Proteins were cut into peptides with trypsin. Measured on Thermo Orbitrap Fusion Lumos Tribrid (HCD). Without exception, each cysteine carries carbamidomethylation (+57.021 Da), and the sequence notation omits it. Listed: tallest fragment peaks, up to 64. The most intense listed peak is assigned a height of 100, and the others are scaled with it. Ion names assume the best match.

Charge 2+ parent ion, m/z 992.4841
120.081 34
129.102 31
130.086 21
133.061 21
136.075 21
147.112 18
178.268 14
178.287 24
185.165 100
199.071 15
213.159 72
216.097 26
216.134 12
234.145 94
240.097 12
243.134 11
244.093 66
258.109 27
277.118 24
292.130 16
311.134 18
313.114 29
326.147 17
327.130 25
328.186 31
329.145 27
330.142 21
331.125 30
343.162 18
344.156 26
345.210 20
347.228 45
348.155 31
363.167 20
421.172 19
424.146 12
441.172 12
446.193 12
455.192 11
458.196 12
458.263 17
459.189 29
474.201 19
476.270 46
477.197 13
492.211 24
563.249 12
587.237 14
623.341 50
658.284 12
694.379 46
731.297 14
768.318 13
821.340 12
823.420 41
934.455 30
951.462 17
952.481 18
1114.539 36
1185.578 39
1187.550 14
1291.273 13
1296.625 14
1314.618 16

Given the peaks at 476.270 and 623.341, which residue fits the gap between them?
The spacing of 147.071 matches phenylalanine (F), whose residue mass is 147.068.

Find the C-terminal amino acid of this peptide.
That is lysine (K).

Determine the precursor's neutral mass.
It comes to 1982.954 Da, via (m/z − 1.00728) × 2.

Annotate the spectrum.
147.112 -> y1, 234.145 -> y2, 347.228 -> y3, 476.270 -> y4, 623.341 -> y5, 694.379 -> y6, 823.420 -> y7, 1114.539 -> y9, 1185.578 -> y10, 213.159 -> b2, 328.186 -> b3, 129.102 -> y1-H2O, 130.086 -> y1-NH3, 216.134 -> y2-H2O, 458.263 -> y4-H2O, 934.455 -> y8-NH3, 185.165 -> a2, 216.097 -> internal QS, 240.097 -> internal QE-H2O, 243.134 -> internal EI, 244.093 -> internal DQ, 258.109 -> internal QE, 277.118 -> internal FE, 292.130 -> internal YQ, 311.134 -> internal QEA-H2O, 313.114 -> internal DQS-H2O, 326.147 -> internal QSQ-H2O, 329.145 -> internal QEA, 330.142 -> internal EAF-H2O, 331.125 -> internal DQS, 343.162 -> internal VDQ, 344.156 -> internal QSQ, 348.155 -> internal EAF, 363.167 -> internal QAY, 421.172 -> internal YQE, 477.197 -> internal EAFE, 492.211 -> internal AYQE, 120.081 -> immonium F, 136.075 -> immonium Y

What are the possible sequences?
IVDQSQQAYQEAFEISK
P(correct): 99%